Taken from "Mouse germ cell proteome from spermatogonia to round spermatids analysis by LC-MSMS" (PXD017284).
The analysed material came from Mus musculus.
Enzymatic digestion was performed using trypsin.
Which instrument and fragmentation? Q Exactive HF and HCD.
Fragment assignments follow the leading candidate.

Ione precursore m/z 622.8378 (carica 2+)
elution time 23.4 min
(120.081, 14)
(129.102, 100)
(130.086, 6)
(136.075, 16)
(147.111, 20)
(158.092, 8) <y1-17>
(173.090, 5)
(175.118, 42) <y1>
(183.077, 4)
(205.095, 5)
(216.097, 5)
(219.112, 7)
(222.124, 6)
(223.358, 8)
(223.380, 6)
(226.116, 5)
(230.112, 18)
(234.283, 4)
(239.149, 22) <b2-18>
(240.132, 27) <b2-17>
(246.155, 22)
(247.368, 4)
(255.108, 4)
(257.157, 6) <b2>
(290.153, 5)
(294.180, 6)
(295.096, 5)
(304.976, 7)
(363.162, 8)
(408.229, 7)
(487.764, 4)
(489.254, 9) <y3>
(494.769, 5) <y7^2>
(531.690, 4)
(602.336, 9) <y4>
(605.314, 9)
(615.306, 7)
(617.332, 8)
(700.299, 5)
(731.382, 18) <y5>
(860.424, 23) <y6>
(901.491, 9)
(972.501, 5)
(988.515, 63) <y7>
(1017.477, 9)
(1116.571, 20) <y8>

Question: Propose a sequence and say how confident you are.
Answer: KQKEELWQR
Conf.: 99%
Alternatives: none found

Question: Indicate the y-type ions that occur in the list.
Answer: y1, y3, y4, y5, y6, y7 and y8.

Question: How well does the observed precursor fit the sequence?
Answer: Error -5.0 ppm vs. calculated m/z 622.8409.

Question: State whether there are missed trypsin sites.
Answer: 2 altogether: after K1 and K3.

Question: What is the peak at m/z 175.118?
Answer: The signal at m/z 175.118 corresponds to y1, namely the last residue (R), charge 1+.